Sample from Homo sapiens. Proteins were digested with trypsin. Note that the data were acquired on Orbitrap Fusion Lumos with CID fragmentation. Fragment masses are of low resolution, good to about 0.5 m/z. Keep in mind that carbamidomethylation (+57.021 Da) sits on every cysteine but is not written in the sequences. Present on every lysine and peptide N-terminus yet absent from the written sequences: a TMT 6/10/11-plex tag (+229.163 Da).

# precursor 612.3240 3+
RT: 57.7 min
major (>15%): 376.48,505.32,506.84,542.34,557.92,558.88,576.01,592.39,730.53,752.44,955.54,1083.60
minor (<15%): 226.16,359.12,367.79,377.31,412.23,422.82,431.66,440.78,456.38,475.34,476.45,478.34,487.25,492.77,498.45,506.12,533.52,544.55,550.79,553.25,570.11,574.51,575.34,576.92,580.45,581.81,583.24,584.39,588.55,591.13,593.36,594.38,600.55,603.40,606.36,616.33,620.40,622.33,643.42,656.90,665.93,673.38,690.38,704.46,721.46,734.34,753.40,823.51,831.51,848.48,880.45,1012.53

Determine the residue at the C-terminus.
K, lysine.

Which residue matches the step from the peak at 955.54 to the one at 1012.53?
The difference is 56.99, which corresponds to glycine (G), residue mass 57.02.

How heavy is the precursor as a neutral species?
1833.950 Da, found by subtracting 1.00728 from the m/z and multiplying the difference by 3.

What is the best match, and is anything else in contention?
LLCGGPQGACSEK
Probability: 99%

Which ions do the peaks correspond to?
* 376.48 = y1+
* 505.32 = y2+
* 592.39 = y3+
* 752.44 = y4+
* 823.51 = y5+
* 412.23 = y5++
* 880.45 = y6+
* 440.78 = y6++
* 553.25 = y8++
* 581.81 = y9++
* 690.38 = y11++
* 456.38 = b2+
* 616.33 = b3+
* 673.38 = b4+
* 955.54 = b7+
* 478.34 = b7++
* 1012.53 = b8+
* 506.84 = b8++
* 1083.60 = b9+
* 542.34 = b9++
* 622.33 = b10++
* 665.93 = b11++
* 656.90 = b11-H2O++
* 721.46 = b12-H2O++
* 730.53 = b12++ or b5+
* 377.31 = y1+ isotope
* 506.12 = y2+ isotope
* 593.36 = y3+ isotope
* 753.40 = y4+ isotope

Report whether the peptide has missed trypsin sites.
No missed sites.